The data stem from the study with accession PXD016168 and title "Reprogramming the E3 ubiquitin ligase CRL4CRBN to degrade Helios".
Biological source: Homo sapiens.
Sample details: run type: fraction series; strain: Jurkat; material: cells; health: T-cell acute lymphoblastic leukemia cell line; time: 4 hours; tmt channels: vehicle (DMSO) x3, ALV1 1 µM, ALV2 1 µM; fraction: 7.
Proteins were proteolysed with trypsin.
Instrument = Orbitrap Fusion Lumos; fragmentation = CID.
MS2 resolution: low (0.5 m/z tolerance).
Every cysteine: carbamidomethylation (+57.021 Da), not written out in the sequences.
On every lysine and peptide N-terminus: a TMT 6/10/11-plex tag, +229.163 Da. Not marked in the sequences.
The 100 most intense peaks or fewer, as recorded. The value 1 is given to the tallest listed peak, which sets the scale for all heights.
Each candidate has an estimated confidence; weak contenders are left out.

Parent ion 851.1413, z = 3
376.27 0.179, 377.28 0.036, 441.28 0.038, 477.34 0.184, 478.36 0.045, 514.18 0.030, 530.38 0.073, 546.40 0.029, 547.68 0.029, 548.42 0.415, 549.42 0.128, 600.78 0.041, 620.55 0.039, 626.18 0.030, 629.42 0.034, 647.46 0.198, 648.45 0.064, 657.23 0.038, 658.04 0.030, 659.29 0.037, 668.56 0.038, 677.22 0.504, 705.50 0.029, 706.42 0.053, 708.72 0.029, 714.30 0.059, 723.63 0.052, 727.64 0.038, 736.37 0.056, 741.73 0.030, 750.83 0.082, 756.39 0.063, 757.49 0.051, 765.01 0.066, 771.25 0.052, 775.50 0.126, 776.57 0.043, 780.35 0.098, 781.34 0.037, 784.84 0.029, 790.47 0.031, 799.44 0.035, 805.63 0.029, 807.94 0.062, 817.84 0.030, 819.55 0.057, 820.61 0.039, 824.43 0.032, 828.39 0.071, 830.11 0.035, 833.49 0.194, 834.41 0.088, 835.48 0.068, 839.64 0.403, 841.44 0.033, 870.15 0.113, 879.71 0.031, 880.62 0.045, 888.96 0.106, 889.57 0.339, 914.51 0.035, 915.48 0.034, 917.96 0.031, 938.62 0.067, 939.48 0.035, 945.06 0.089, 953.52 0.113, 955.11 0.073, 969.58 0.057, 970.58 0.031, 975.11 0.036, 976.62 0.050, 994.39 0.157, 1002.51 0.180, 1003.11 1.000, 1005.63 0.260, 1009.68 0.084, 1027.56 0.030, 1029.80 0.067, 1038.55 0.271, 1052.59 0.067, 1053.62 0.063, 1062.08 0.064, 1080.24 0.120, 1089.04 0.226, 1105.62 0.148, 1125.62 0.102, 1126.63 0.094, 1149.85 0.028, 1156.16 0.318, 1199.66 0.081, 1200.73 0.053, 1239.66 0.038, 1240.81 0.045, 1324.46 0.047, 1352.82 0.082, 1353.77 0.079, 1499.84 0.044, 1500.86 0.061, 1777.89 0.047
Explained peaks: 376.27 is y1+ +K; 477.34 is y2+ +T; 548.42 is y3+ +A; 647.46 is y4+ +V; 775.50 is y5+ +Q; 938.62 is y6+ +Y; 1052.59 is y7+ +N; 1199.66 is y8+ +F; 841.44 is b6+; 969.58 is b7+ +Q; 1125.62 is b9+ +GV; 1239.66 is b10+ +N; 1352.82 is b11+ +I; 677.22 is b11++; 1499.84 is b12+ +F; 750.83 is b12++; 888.96 is b14++ +NY; 1002.51 is b16++ +QV; 1038.55 is b17++ +A; 1089.04 is b18++ +T; 530.38 is y3-H2O+; 629.42 is y4-H2O+; 824.43 is b6-NH3+; 377.28 is y1+ isotope; 478.36 is y2+ isotope; 549.42 is y3+ isotope; 648.45 is y4+ isotope; 776.57 is y5+ isotope; 939.48 is y6+ isotope; 970.58 is b7+ isotope; 1200.73 is y8+ isotope; 1353.77 is b11+ isotope
Suggested sequence: LGVNNNQGVNIFNYQVATK - 0.99
Monoisotopic mass: 2550.3960 Da
Matched intensity: 39%
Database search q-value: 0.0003
Protein match: Rabankyrin-5 (ANKFY1, Q9P2R3)
Measured neutral mass: 2550.402 Da